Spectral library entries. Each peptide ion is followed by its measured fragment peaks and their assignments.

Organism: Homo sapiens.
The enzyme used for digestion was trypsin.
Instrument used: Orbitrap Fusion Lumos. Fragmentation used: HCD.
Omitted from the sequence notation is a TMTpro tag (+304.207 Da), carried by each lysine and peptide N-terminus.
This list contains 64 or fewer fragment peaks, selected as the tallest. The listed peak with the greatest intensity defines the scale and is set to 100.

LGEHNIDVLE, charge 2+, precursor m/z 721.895
110.071 (18) Imm-H
148.060 (1) y1
178.160 (5)
185.165 (1)
200.139 (3)
215.103 (1)
228.134 (4)
230.169 (1)
252.109 (3)
261.144 (3) y2
305.214 (1) intact tag
328.188 (1) internal-IDV
343.162 (4) internal-NID
348.212 (1)
357.217 (6)
357.718 (6)
362.209 (2)
371.215 (37)
379.729 (3)
390.304 (2) a1
392.734 (1)
393.238 (2)
405.729 (2)
406.227 (2)
414.238 (7)
418.299 (4) b1
419.230 (3) b5-H2O 2+
419.731 (4)
420.226 (1)
428.236 (53) b5 2+
428.737 (62)
429.231 (3)
462.270 (3)
462.768 (4)
470.780 (4)
471.282 (8)
475.320 (4) b2
480.220 (3) internal-HNID
484.779 (8) b6 2+
485.280 (12)
533.287 (2) b7-H2O 2+
533.783 (12) b7-NH3 2+
534.280 (16)
542.292 (39) b7 2+
542.794 (100)
569.323 (2)
569.818 (2)
576.368 (4) a3
577.829 (1)
578.332 (4)
591.826 (1) b8 2+
592.329 (4)
604.363 (34) b3
667.289 (1)
713.427 (3) a4
741.422 (8) b4
855.462 (2) b5
856.468 (3)
923.446 (2)
925.440 (1)
927.449 (1)
928.455 (2)
929.459 (2)
1084.581 (3)
Confidence: 99%